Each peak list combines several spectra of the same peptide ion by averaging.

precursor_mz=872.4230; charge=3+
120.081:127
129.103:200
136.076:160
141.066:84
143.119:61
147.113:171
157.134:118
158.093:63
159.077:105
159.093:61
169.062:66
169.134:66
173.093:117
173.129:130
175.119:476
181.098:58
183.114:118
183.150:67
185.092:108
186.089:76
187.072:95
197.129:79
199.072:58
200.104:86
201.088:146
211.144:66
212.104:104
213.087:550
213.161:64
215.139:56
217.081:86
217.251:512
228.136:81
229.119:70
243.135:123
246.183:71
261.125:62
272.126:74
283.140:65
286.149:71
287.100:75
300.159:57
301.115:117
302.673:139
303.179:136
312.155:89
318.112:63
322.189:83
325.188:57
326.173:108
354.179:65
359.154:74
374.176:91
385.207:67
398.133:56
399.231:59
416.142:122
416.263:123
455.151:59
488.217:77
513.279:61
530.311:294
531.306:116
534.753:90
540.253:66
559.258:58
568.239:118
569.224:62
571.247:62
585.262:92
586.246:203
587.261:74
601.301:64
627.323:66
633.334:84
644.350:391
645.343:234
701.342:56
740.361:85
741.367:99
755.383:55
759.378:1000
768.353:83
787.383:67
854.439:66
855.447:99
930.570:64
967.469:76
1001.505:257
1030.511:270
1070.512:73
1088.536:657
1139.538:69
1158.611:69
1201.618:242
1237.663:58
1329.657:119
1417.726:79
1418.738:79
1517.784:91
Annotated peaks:
y1: 175.119
y2: 303.179
y3: 416.263
y4: 530.311
y5: 644.350
y6: 759.378
y8: 1001.505
y9: 1088.536
y10: 1201.618
b2: 187.072
b3: 301.115
b4: 416.142
b6: 586.246
y1-17: 158.093
y2-17: 286.149
y3-17: 399.231
y4-17: 513.279
y5-17: 627.323
b2-18: 169.062
b4-18: 398.133
b5-18: 455.151
b6-18: 568.239
b6-17: 569.224
b8-18: 768.353
b12-18: 1139.538
a2: 159.077
TA internal: 173.093
AN internal: 186.089
SE-18 internal: 199.072
AQ internal: 200.104
AE internal: 201.088
EI-28 internal: 215.139
SE internal: 217.081
NL internal: 228.136
IN[+0.9840] internal: 229.119
EI internal: 243.135
NDG internal: 287.100
TAEG internal: 359.154
y4 isotope: 531.306
y5 isotope: 645.343
Candidate: N[+0.9840]ANDGISLAQTAEGALSEIN[+0.9840]NNLQR 50%; else NAN[+0.9840]DGISLAQTAEGALSEIN[+0.9840]NNLQR 25%; else N[+0.9840]ANDGISLAQTAEGALSEINN[+0.9840]NLQR 15%; else NAN[+0.9840]DGISLAQTAEGALSEINN[+0.9840]NLQR 5%
These differ only in where the modification sits.

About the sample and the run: The sample material stems from Escherichia coli. Precursor fragmentation: HCD.